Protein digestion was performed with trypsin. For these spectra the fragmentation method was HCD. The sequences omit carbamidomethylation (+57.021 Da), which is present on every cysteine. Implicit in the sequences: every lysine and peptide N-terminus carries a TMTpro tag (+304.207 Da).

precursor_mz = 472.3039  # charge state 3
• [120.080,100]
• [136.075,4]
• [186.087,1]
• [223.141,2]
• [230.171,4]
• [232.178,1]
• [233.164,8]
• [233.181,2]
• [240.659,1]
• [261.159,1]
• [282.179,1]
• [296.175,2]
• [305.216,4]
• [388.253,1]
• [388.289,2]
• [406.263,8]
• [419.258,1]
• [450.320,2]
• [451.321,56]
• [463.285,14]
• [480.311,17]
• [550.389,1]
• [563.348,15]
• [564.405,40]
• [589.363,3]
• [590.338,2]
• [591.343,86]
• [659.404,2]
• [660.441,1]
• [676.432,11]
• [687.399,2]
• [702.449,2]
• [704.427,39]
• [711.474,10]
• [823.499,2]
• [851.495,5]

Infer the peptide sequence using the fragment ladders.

Charge 3+ and m/z 472.3039 put the neutral mass of the precursor at 1413.890 Da.

y ladder, starting at 19.018 for water plus a proton, read from the C-terminus:
y1 451.321: +432.303 = K(+304.21)
y2 564.405: +113.084 = L/I
y3 711.474: +147.069 = F
Mass difference, last y ion to MH+: 703.42 = a stretch that the mass alone does not identify

Reading from the N-terminal end, the b series starts at a proton (1.007):
b1 406.263: +405.256 = T with the terminal +304.21
b2 463.285: +57.022 = G
b3 591.343: +128.058 = Q
b4 704.427: +113.084 = L/I
b5 851.495: +147.068 = F
Interval from the last b ion to the full peptide (MH+ less H2O): 545.39 = a gap consistent with K(+304.21) + L/I

The spectrum matches TGQLFLK, whose calculated mass is 1413.884 Da. Note that the steps do not separate L from I.

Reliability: confident
Fragment assignments: 120.080 [F immonium], 591.343 [b3], 451.321 [y1], 564.405 [y2], 704.427 [b4], 563.348 [a3], 463.285 [b2], 676.432 [a4], 711.474 [y3], 233.164 [internal LF-CO], 406.263 [b1], 851.495 [b5], 305.216 [cleaved tag], 823.499 [a5], 687.399 [b4-NH3], 186.087 [internal GQ], 261.159 [internal LF]